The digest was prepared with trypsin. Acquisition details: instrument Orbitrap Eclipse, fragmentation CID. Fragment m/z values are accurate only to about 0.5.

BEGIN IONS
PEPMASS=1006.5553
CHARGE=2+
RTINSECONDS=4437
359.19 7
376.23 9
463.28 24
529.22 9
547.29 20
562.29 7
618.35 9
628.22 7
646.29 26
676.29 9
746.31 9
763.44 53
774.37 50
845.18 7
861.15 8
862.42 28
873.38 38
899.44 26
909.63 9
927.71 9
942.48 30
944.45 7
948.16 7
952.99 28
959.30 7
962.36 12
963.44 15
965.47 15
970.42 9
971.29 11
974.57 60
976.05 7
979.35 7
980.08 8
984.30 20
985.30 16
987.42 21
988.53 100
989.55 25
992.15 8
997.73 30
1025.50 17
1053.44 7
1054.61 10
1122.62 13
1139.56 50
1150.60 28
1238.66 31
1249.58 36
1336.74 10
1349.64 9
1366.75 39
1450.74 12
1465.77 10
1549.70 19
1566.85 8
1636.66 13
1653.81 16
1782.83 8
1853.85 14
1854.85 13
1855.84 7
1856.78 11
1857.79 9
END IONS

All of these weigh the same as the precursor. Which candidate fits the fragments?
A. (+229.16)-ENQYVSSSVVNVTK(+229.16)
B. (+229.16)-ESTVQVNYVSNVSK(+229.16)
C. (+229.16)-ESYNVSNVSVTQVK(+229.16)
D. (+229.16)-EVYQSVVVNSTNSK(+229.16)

B, (+229.16)-ESTVQVNYVSNVSK(+229.16). For the b and y ions, the match counts are 5 for A, 25 for B, 8 for C and 6 for D.

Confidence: near certain
Explained peaks:
376.23  y1
463.28  y2
529.22  b3-H2O
547.29  b3
562.29  y3
618.35  a4
628.22  b4-H2O
646.29  b4
676.29  y4
746.31  a5 or y5-NH3
763.44  y5
774.37  b5
862.42  y6
873.38  b6
970.42  b7-NH3
987.42  b7
997.73  precursor-H2O++
1025.50  y7
1122.62  y8-NH3 or a8
1139.56  y8
1150.60  b8
1238.66  y9
1249.58  b9
1336.74  b10
1349.64  y10-NH3
1366.75  y10
1450.74  b11
1465.77  y11
1549.70  b12
1566.85  y12
1636.66  b13
1653.81  y13